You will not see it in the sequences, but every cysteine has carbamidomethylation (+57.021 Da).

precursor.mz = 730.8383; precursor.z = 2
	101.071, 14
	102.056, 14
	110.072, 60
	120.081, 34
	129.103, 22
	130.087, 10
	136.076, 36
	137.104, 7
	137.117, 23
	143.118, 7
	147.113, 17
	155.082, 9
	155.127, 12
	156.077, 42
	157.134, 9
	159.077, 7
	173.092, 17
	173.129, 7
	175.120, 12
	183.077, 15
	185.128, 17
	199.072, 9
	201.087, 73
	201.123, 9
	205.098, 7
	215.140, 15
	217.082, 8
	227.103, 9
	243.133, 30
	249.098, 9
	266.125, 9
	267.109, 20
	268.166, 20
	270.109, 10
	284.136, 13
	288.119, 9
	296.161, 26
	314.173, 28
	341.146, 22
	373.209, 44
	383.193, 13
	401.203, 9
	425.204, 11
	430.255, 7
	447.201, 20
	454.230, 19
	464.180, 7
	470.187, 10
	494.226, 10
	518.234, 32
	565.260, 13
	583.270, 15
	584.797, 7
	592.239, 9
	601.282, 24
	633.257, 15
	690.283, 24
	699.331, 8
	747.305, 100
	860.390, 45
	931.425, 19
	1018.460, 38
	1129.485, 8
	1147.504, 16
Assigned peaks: y1 (156.077), y2 (284.136), y3 (447.201), y4 (518.234), y5 (633.257), y6 (690.283), y7 (747.305), y8 (860.390), y9 (931.425), y10 (1018.460), y11 (1147.504), b2 (201.087), b3 (314.173), b6 (601.282), y2-18 (266.125), y2-17 (267.109), y11-18 (1129.485), b2-18 (183.077), b3-18 (296.161), b4-18 (425.204), b6-18 (583.270), a1 (102.056), a2 (173.092), internal-AI-28 (157.134), internal-SA (159.077), internal-AI (185.128), internal-ES-18 (199.072), internal-IE-28 (215.140), internal-ES (217.082), internal-IE (243.133), internal-ESA-18 (270.109), internal-ESA (288.119), internal-AIES (401.203), Q immonium (101.071), H immonium (110.072), Y immonium (136.076)
Leading candidate: EAIESAIGGN[+0.9840]AYQH
Probability correct: 0.99
Mods: deamidation on N10
Chemical formula: C62H93N17O24
Monoisotopic mass: 1459.6579 Da
Backbone bonds with an ion: 12 of 13
Taxon: Homo sapiens
Observed mass: 1459.662 Da
Order taken from the database: E1-A2

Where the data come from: Sample: Homo sapiens. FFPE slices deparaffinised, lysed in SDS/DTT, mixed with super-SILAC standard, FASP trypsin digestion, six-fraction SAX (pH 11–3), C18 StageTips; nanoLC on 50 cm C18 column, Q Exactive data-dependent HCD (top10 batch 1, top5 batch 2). Conditions of this sample: material: formalin-fixed paraffin-embedded tumor tissue; clinical group: diffuse large B-cell lymphoma; mixed: patient tumor and super-SILAC cell line standard; extract: tryptic peptides, strong anion exchange fractionation. Spectra were acquired by HCD fragmentation.